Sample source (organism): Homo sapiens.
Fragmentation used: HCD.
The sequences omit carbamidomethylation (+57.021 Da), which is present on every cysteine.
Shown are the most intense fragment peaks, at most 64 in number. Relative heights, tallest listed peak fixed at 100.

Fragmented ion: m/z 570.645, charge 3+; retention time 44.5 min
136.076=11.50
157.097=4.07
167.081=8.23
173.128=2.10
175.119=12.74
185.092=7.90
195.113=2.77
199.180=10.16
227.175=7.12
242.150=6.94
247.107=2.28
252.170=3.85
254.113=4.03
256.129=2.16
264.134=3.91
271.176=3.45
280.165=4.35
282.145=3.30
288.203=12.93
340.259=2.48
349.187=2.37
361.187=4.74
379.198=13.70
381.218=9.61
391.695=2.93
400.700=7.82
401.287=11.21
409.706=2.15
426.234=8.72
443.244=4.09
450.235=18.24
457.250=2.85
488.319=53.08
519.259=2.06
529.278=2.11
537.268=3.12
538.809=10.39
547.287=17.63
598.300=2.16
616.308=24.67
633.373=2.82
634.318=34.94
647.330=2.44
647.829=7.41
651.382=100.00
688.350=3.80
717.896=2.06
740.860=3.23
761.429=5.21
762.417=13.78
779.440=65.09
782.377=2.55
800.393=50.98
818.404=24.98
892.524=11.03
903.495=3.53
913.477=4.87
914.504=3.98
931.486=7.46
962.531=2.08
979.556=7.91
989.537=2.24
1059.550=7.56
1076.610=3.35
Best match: PPPSPASPSIQYSILR
Est. probability: 99%
Alternatives: none close
Modifications: none; Calculated mass: 1708.9148 Da; Explained intensity: 89%; Organism: Homo sapiens; Order not fixed by the main ion series: P3-S4, P5-A6
Assignments: 651.38: y(5), 779.44: y(6), 488.32: y(4), 800.39: b(9)-H2O, 634.32: b(7), 818.40: b(9), 616.31: b(7)-H2O, 450.24: int. PPSPA, 547.29: b(6), 762.42: y(6)-NH3, 379.20: b(4), 288.20: y(2), 175.12: y(1), 136.08: Y immonium, 401.29: y(3), 892.52: y(7), 538.81: y(9)++, 199.18: int. IL-CO, 381.22: y(6)-H2O++, 426.23: int. PSIQ, 167.08: int. PS-H2O, 979.56: y(8), 185.09: int. PS, 1059.55: b(11), 931.49: b(10), 227.18: int. IL, 242.15: int. IQ, 761.43: y(6)-H2O, 913.48: b(10)-H2O, 361.19: b(4)-H2O, 157.10: int. PS-CO, 264.13: int. PPS-H2O, 903.50: a(10), 271.18: y(2)-NH3, 1076.61: y(9), 282.15: int. PPS, 537.27: int. PPSPAS, 633.37: y(5)-H2O, 195.11: b(2), 256.13: int. SPA, 529.28: b(6)-H2O, 962.53: y(8)-NH3